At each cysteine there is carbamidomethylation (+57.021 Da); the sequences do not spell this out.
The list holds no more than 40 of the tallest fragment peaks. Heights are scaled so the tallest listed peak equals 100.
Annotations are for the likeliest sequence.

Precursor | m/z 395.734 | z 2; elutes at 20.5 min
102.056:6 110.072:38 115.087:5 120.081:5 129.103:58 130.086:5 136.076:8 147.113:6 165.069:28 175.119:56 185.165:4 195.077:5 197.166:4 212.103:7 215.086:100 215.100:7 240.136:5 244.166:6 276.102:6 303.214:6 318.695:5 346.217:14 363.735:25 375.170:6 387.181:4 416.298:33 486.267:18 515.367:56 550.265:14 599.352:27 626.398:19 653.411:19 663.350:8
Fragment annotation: y1 (175.119) | y2 (303.214) | y3 (416.298) | y4 (515.367) | b3 (276.102) | b4 (375.170)
Proposed peptide: MSGVLKR 60% / M[+15.9949]GVALRK 5%
Another sequence also explains some of the peaks.

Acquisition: Sample details: material: SDS-PAGE gel band of immunoprecipitate; treatment: immunoprecipitation with monoclonal antibody; extract: antibody pull-down, in-gel digest. Digested with trypsin. Fragmentation: HCD.